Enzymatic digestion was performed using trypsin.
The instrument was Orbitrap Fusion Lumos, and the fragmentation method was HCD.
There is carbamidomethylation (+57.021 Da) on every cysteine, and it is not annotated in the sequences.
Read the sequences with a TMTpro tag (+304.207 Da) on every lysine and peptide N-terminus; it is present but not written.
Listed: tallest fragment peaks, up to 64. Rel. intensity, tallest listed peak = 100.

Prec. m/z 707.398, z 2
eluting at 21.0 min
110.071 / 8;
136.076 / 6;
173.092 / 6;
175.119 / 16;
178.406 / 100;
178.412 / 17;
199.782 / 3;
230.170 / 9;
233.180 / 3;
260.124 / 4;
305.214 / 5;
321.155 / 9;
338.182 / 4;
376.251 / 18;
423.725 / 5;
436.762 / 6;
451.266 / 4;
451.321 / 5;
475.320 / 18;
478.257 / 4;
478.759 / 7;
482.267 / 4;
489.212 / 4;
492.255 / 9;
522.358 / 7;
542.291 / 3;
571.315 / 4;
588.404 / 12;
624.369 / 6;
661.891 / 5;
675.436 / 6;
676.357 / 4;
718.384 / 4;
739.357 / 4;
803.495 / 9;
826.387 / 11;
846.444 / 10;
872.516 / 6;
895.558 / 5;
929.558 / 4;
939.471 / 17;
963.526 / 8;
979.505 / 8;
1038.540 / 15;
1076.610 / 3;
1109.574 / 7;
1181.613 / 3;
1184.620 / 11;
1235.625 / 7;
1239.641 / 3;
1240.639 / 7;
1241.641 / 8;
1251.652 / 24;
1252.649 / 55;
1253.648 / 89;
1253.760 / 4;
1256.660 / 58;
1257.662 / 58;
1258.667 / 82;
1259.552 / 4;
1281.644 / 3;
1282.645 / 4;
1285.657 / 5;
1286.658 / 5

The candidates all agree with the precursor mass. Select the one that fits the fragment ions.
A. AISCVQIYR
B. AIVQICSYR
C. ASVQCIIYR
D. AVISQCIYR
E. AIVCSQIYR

Chosen: D (AVISQCIYR).

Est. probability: 0.99
What each peak is:
  175.119 y1
  338.182 y2
  451.266 y3
  739.357 y5
  826.387 y6
  939.471 y7
  1038.540 y8
  376.251 b1
  475.320 b2
  588.404 b3
  675.436 b4
  803.495 b5
  963.526 b6
  1076.610 b7
  321.155 y2-NH3
  136.076 imm(Y)
  305.214 whole tag